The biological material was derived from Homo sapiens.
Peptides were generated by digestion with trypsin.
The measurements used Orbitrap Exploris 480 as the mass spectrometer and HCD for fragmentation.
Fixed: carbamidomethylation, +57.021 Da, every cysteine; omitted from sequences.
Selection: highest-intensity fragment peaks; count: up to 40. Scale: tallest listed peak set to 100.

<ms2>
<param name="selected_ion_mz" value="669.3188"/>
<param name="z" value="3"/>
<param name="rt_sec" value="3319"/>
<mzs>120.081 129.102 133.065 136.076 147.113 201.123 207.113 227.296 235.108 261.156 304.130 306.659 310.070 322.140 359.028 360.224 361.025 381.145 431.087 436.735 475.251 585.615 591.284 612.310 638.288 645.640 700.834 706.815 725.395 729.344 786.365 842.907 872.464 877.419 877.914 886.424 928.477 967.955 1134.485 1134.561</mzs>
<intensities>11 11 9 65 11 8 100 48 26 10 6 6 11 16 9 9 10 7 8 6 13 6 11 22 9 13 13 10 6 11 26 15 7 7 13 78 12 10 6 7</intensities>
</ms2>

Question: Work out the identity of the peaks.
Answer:
ion	m/z
y1+ +K	147.113
y2+ +N	261.156
y3+ +V	360.224
y4+ +D	475.251
y5+ +H	612.310
y5++	306.659
y6+ +I	725.395
y7+ +F	872.464
y7++	436.735
y9+ +FD	1134.561
y11++ +HE	700.834
y12++ +G	729.344
y13++ +N	786.365
y14++ +L	842.907
y15++ +S	886.424
y15+++	591.284
y16++ +Y	967.955
y16+++	645.640
b2+ +AY	235.108
b3+ +S	322.140
b10+	1134.485
y1-H2O+	129.102
y15-H2O++	877.419
y15-NH3++	877.914
b3-H2O+	304.130
a2+	207.113
internal SL	201.123
imm. F	120.081
imm. Y	136.076

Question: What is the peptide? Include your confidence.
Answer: AYSLNGHEFDFIHDVNK
Reliability: 99%